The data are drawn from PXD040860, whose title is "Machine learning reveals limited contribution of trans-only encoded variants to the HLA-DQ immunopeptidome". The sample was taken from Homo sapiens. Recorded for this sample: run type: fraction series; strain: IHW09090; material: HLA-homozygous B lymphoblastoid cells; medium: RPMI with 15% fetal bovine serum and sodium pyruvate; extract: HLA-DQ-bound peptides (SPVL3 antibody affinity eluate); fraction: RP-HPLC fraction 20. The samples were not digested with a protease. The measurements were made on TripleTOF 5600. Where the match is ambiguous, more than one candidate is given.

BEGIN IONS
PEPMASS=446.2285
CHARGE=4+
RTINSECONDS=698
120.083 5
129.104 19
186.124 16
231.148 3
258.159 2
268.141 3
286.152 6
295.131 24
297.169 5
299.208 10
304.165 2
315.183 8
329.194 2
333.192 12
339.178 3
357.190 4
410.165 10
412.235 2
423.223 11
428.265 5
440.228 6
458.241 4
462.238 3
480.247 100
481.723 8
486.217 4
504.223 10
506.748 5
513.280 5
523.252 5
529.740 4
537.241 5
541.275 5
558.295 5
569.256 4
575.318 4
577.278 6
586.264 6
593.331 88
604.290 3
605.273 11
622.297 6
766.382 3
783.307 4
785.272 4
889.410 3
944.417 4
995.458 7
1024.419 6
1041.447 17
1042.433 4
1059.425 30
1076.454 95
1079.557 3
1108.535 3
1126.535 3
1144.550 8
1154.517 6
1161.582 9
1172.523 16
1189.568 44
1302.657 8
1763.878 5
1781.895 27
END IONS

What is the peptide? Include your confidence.
ERAM[+15.9949]TKDNNLLGKFE
Conf.: 0.99
Could also be: none

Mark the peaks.
y4 = 480.247, y5 = 593.331, b10 = 1189.568, precursor = 1781.895, y2 = 295.131, internal GK = 186.124, internal GKF = 333.192, b5 = 605.273, y3 = 423.223, internal LGK = 299.208, b4 = 504.223, b11 = 1302.657, b8++ = 481.723, b2 = 286.152, b4-CH4SO = 440.228, a5 = 577.278, b5-CH4SO = 541.275, y5++ = 297.169, Imm-F = 120.083, b9-H2O++ = 529.740, b4-H2O = 486.217, b3 = 357.190, y5-H2O = 575.318, b3-H2O = 339.178, y4-H2O = 462.238, b2-H2O = 268.141, a2 = 258.159, a3 = 329.194

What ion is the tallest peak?
The m/z 480.247 peak is y4, meaning the last 4 residues (GKFE), charge 1+.